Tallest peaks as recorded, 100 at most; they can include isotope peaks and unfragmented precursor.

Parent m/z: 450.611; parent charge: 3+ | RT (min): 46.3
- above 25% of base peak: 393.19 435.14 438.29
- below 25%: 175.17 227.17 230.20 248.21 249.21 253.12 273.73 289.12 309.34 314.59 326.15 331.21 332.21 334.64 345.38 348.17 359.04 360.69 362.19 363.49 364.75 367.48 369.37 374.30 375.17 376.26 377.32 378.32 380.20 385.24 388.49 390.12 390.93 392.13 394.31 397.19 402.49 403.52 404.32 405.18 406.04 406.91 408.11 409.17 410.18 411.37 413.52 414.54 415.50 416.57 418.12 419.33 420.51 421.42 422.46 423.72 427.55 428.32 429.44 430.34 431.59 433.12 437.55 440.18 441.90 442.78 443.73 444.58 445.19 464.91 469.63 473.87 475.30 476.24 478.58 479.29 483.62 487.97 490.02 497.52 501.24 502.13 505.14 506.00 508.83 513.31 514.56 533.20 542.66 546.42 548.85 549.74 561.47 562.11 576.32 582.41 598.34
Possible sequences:
#1 [+229.1629]-K[+42.0106]FAADAVK[+229.1629] 90%
Modified residues: a TMT 6/10/11-plex tag on the N-terminus, acetylation on K1 and a TMT 6/10/11-plex tag on K8 | Elemental formula: C57[13C]8H106N12[15N]2O16 | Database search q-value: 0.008 | Source protein: Transaldolase (TALDO1, P37837) | Precursor neutral mass: 1348.811 Da | Residues whose order the peaks leave open: K1-D5
Annotated peaks:
ion	m/z
y1	376.26
y1 isotope	377.32
y6-H2O++	393.19
b6-H2O++	429.44
b6++	438.29
y2	475.30
y2 isotope	476.24
b7++	487.97
y3	546.42

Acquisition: Sample organism: Homo sapiens. Sample details: material: cells; health: high grade serous ovarian cancer; extract: acetyl-lysine peptide enrichment (acetylome); multiplexed conditions: cell line pairs (platinum-sensitive and resistant), carboplatin 8 h, 24 h or vehicle, plus bridge channel. The peptides come from proteins digested with trypsin. Instrument used: Orbitrap Fusion. Fragmentation used: CID. Fragment tolerance: 0.5 m/z.